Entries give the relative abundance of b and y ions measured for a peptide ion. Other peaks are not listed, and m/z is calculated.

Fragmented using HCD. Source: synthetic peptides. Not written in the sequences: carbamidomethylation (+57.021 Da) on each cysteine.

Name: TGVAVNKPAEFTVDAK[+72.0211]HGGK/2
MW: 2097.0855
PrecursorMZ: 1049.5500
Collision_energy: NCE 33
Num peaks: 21
147.113 4 y1
159.076 6 b2
258.145 49 b3
261.156 12 y3
329.182 61 b4
398.215 39 y4
428.250 20 b5
542.293 4 b6
598.331 15 y5
669.368 28 y6
714.859 6 y13²⁺
784.395 12 y7
883.463 8 y8
984.511 8 y9
1131.579 11 y10
1260.622 5 y11
1331.659 9 y12
1428.712 100 y13
1429.732 76 b14
1556.807 6 y14
1670.850 13 y15

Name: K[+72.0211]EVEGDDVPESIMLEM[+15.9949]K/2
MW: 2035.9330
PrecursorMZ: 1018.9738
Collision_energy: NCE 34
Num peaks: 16
147.113 10 y1
294.148 23 y2
330.166 100 b2
423.191 10 y3
429.234 67 b3
536.275 20 y4
558.277 13 b4
667.315 22 y5
730.325 6 b6
780.399 5 y6
845.352 10 b7
944.421 7 b8
1093.527 55 y9
1192.595 9 y10
1479.671 11 y13
1608.713 6 y14

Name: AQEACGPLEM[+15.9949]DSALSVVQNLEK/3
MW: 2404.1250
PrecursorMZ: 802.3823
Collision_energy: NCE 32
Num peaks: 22
147.113 50 y1
200.103 58 b2
276.155 11 y2
316.174 4 y5²⁺
329.146 46 b3
365.708 10 y6²⁺
389.239 20 y3
400.183 38 b4
503.282 45 y4
594.335 12 y11²⁺
617.235 27 b6
631.341 38 y5
725.366 17 y13²⁺
730.409 100 y6
829.478 27 y7
894.956 8 y16²⁺
916.510 96 y8
956.414 2 b9
1029.594 34 y9
1039.001 2 y19²⁺
1187.663 8 y11
1302.690 4 y12